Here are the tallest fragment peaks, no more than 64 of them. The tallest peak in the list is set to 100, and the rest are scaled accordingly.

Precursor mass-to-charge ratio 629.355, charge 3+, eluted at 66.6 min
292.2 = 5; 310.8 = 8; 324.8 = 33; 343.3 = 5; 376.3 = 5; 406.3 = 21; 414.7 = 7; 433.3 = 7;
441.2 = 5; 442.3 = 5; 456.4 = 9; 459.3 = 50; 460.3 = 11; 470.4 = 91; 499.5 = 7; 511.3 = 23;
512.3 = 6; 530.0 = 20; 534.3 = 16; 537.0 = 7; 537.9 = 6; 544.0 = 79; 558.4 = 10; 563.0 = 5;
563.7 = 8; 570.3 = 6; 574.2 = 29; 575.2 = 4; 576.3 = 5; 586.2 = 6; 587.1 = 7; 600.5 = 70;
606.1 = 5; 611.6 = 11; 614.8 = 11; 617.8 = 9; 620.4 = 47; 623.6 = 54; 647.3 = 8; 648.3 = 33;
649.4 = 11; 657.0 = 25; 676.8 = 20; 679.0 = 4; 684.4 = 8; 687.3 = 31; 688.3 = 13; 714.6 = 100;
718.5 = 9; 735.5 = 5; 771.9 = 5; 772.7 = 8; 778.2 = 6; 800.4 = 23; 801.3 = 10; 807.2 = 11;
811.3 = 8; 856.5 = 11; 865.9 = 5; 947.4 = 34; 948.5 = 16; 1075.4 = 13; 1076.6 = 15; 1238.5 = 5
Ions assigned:
324.8: b4 2+
343.3: b1
406.3: b5 2+
441.2: y4-H2O
459.3: y4
460.3: y4 isotope
470.4: b6 2+
511.3: b3
512.3: b3 isotope
544.0: b7 2+
574.2: y5
575.2: y5 isotope
600.5: b8 2+
623.6: precursor-H2O 3+
648.3: b4
649.4: b4 isotope
657.0: b9 2+
687.3: y6
714.6: b10 2+
778.2: b11 2+
800.4: y7
801.3: y7 isotope
807.2: b12 2+
811.3: b5
856.5: b13 2+
947.4: y8
948.5: y8 isotope
1075.4: y9
1238.5: y10
First choice: (+229.16)-LPAHYQFLLDQGVR
Confidence in the match: firm, 99%
Other contenders: none
Formula: C85[13C]4H137N22[15N]O22
Calculated monoisotopic mass: 1885.0413 Da
Matched intensity: 71%
Organism: Mus musculus
Measured neutral mass: 1885.043 Da

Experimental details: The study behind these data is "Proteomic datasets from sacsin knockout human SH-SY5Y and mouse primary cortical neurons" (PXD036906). Material from Mus musculus was analysed. Proteins were cut into peptides with trypsin. Spectra were acquired by CID fragmentation. Fragment masses are of low resolution, good to about 0.5 m/z.